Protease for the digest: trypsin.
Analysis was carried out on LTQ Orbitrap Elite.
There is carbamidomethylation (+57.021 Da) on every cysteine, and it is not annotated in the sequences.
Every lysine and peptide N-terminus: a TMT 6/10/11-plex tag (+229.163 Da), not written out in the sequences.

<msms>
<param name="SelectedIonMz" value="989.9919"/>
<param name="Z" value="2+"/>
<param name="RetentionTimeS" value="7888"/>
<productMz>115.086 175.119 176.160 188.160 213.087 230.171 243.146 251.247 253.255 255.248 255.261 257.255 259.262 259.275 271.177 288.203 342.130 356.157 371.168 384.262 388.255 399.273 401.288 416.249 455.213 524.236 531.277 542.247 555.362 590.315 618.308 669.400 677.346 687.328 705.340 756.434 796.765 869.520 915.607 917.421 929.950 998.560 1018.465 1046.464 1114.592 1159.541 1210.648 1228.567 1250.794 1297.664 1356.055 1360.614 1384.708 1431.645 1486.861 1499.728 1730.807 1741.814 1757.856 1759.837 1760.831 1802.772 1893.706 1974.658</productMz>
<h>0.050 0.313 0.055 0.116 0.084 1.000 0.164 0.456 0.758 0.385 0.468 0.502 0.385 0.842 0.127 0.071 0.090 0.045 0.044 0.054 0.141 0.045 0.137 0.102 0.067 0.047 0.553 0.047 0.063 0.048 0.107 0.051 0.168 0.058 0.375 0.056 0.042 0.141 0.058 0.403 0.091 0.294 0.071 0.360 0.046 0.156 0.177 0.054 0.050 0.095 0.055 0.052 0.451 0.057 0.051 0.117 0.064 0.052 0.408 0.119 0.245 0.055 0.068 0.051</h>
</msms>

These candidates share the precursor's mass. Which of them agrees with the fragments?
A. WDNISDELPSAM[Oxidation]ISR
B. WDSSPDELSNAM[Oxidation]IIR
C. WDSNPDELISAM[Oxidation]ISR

The peptide is WDSSPDELSNAM[Oxidation]IIR (B).

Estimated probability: 99%
Marked peaks:
y_1 175.12
tag ion 230.17
y_2-NH3 271.18
y_2 288.20
int. PDE 342.13
y_3-NH3 384.26
a_1 388.26
y_3 401.29
b_1 416.25
int. PDEL 455.21
b_2 531.28
int. PDELS 542.25
y_5-CH4SO 555.36
a_3 590.32
b_3 618.31
y_6-CH4SO 669.40
a_4 677.35
b_4-H2O 687.33
b_4 705.34
y_7-CH4SO 756.43
y_8-CH4SO 869.52
b_6 917.42
y_9-CH4SO 998.56
a_7 1018.47
b_7 1046.46
b_8 1159.54
y_11-CH4SO 1210.65
b_9-H2O 1228.57
b_10 1360.61
y_13-CH4SO 1384.71
b_11 1431.65
y_14-CH4SO 1499.73